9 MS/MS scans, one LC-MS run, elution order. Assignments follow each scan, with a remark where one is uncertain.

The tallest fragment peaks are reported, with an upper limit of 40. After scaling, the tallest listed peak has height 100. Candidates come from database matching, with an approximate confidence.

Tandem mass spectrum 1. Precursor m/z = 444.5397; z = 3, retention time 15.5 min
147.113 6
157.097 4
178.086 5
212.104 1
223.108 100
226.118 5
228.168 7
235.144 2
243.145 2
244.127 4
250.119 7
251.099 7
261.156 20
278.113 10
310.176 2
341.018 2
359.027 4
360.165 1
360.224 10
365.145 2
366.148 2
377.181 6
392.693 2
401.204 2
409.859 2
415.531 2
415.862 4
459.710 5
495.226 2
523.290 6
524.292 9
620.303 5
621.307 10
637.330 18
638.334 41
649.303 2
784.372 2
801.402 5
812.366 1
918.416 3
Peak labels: 147.113 is y1, 310.176 is y2, 918.416 is y7, 459.710 is y7++, 495.226 is y8++, 415.531 is y11+++, 157.097 is a2
Proposed sequence: SPGTAPDC[Carbamidomethyl]HVYK
Chance of being right: 60%
Observed mass: 1330.597 Da

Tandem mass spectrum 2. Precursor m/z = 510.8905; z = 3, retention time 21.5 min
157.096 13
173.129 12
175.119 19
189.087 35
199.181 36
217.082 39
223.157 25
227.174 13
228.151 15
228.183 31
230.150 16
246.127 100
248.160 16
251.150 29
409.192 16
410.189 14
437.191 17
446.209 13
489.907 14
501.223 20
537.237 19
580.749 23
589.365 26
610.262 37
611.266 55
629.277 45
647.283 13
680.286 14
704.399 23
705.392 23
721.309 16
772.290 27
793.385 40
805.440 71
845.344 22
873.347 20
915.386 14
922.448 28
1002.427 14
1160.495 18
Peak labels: 175.119 is y1, 721.309 is y5, 915.386 is y7, 1002.427 is y8, 537.237 is y9++, 1160.495 is y10, 580.749 is y10++, 629.277 is y11++, 246.127 is a2
Proposed sequence: C[Carbamidomethyl]IPSASGHC[Carbamidomethyl]EWAR
Chance of being right: 99%
PTMs: carbamidomethylation on C1 and carbamidomethylation on C9; Calculated monoisotopic mass: 1529.6504 Da; Bond coverage: 7 of 12; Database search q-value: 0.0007; Observed mass: 1529.650 Da; Peptide ends: one end was not made by the enzyme

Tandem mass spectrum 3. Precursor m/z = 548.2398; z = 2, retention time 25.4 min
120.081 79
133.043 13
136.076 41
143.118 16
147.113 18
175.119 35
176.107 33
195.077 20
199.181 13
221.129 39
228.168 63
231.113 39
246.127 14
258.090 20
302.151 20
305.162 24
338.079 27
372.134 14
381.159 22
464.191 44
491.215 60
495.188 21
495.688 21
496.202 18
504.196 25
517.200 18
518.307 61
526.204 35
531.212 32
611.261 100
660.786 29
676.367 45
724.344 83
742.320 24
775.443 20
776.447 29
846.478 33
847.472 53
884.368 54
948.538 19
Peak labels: 464.191 is y3, 611.261 is y4, 724.344 is y5, 884.368 is y6, 491.215 is y7++, 372.134 is b3, 195.077 is b2-NH3, 120.081 is F immonium, 133.043 is C(cam) immonium
Proposed sequence: NPC[Carbamidomethyl]IFC[Carbamidomethyl]RE
Chance of being right: 99%
PTMs: carbamidomethylation on C3 and carbamidomethylation on C6; Calculated monoisotopic mass: 1094.4637 Da; Bond coverage: 5 of 7; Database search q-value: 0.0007; Observed mass: 1094.465 Da; Peptide ends: one end was not made by the enzyme

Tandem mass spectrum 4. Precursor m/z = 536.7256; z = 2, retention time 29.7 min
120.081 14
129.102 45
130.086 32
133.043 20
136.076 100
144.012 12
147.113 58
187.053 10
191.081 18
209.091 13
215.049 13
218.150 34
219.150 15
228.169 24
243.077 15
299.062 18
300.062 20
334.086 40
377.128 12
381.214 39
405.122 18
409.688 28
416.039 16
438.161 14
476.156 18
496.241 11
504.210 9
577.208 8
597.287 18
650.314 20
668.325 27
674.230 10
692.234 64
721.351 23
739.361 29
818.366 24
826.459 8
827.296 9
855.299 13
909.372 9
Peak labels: 147.113 is y1, 218.150 is y2, 381.214 is y3, 496.241 is y4, 909.372 is y8, 577.208 is b5, 692.234 is b6, 855.299 is b7, 129.102 is y1-H2O, 130.086 is y1-NH3, 377.128 is b3-H2O, 674.230 is b6-H2O, 133.043 is C(cam) immonium, 136.076 is Y immonium
Proposed sequence: YC[Carbamidomethyl]AAE[Dehydrated]DYAK
Chance of being right: 80%
Observed mass: 1071.437 Da

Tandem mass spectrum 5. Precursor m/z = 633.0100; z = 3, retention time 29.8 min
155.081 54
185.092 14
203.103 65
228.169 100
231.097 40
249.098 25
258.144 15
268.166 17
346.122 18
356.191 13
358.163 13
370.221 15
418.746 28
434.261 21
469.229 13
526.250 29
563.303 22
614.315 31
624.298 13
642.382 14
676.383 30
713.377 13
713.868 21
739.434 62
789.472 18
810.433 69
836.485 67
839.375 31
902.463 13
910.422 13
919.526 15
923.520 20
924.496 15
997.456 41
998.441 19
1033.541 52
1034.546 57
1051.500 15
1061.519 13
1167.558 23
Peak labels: 642.382 is y6, 739.434 is y7, 370.221 is y7++, 836.485 is y8, 418.746 is y8++, 923.520 is y9, 614.315 is b6, 356.191 is b7++, 810.433 is b8, 228.169 is y2-H2O
Proposed sequence: KLEEGGPVYSPPPEVAVK via the M+1 peak
Chance of being right: 90%
PTMs: none; Calculated monoisotopic mass: 1895.0040 Da; Bond coverage: 7 of 17; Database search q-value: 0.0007; Observed mass: 1896.008 Da (M+1 peak)

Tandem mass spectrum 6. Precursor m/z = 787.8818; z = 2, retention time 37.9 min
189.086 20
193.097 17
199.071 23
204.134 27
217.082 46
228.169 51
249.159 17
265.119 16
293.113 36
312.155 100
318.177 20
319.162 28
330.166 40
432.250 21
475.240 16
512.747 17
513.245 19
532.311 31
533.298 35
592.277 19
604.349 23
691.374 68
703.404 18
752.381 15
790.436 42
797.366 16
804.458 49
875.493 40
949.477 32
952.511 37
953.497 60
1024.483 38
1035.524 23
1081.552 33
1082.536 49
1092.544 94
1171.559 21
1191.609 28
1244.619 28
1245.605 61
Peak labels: 204.134 is y2, 319.162 is y3, 432.250 is y4, 533.298 is y5, 703.404 is y7, 790.436 is y8, 953.497 is y9, 1082.536 is y10, 1245.605 is y11, 217.082 is b2, 330.166 is b3, 199.071 is b2-H2O, 312.155 is b3-H2O, 1024.483 is b9-H2O, 189.086 is a2, 265.119 is internal YE-CO, 293.113 is internal YE
Proposed sequence: DTIYEYSAVTLN[Deamidated]GK
Chance of being right: 95%
PTMs: deamidation on N12; Calculated monoisotopic mass: 1573.7512 Da; Bond coverage: 10 of 13; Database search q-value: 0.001; Observed mass: 1573.749 Da

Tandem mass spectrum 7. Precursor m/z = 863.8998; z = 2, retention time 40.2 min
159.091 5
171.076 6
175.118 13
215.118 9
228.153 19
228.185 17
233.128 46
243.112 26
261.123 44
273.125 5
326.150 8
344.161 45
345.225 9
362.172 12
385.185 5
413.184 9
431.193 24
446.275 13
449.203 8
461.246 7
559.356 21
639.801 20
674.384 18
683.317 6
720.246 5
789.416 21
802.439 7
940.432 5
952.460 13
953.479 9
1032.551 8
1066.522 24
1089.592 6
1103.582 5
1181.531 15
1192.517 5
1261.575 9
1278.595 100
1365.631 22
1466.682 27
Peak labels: 175.118 is y1, 345.225 is y3, 446.275 is y4, 559.356 is y5, 674.384 is y6, 789.416 is y7, 1066.522 is y9, 1181.531 is y10, 1278.595 is y11, 639.801 is y11++, 1365.631 is y12, 683.317 is y12++, 1466.682 is y13, 261.123 is b2, 362.172 is b3, 449.203 is b4, 1261.575 is y11-NH3, 243.112 is b2-H2O, 344.161 is b3-H2O, 431.193 is b4-H2O, 233.128 is a2, 720.246 is internal PDNYDD
Proposed sequence: [Delta:H(2)C(2)]-FSTSPDNYDDITGIR
Chance of being right: 85%
PTMs: an acetaldehyde adduct on the N-terminus; Calculated monoisotopic mass: 1725.7846 Da; Bond coverage: 11 of 14; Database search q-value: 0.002; Observed mass: 1725.785 Da

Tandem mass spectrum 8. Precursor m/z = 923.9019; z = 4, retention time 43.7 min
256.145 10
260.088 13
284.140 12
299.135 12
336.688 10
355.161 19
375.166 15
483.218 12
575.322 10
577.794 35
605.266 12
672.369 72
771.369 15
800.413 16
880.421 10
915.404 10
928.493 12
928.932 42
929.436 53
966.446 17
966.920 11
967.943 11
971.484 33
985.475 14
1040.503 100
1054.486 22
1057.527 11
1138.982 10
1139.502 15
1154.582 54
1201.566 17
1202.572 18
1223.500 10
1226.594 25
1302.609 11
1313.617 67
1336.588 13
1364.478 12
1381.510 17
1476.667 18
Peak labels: 575.322 is y5, 672.369 is y6, 336.688 is y6++, 928.493 is y8, 1057.527 is y9, 1154.582 is y10, 577.794 is y10++, 1040.503 is y9-NH3, 299.135 is internal PNS, 355.161 is internal PEQ, 375.166 is internal PNY, 483.218 is internal PEQQ
Proposed sequence: DGPMC[Carbamidomethyl]M[Oxidation]FDNQGGAPNYYPNSFSAPEQQPSALER via the M+1 peak
Chance of being right: 20%
Other candidates: DGPM[Oxidation]C[Carbamidomethyl]MFDNQGGAPNYYPNSFSAPEQQPSALER via the M+1 peak 20%; DGPMC[Carbamidomethyl]MFDNQGGAP[Oxidation]NYYPNSFSAPEQQPSALER via the M+1 peak 5%; DGPMC[Carbamidomethyl]MFDNQGGAPNYYP[Oxidation]NSFSAPEQQPSALER via the M+1 peak 5%
Observed mass: 3691.578 Da (M+1 peak)

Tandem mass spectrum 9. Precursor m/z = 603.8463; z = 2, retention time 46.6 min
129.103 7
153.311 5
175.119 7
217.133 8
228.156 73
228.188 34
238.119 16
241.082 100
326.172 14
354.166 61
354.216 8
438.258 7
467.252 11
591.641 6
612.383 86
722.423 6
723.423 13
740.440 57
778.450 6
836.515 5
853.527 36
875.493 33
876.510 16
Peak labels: 175.119 is y1, 612.383 is y5, 740.440 is y6, 853.527 is y7, 241.082 is b2, 354.166 is b3, 467.252 is b4, 326.172 is a3
Proposed sequence: [Formyl]-DPLLQPLNLR
Chance of being right: 85%
PTMs: formylation on the N-terminus; Calculated monoisotopic mass: 1205.6768 Da; Bond coverage: 5 of 9; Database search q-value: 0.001; Observed mass: 1205.678 Da

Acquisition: The sample comes from Equus caballus. Paired proteomic comparison of seminal plasma and spermatozoa fractions obtained from the same ejaculates of adult stallions. The aim is to compare abundance-based functional specialization between the two semen compartments. The sample: material: spermatozoa (semen pellet). Proteins were subjected to digestion with trypsin. Instrument = Q Exactive HF; fragmentation = HCD.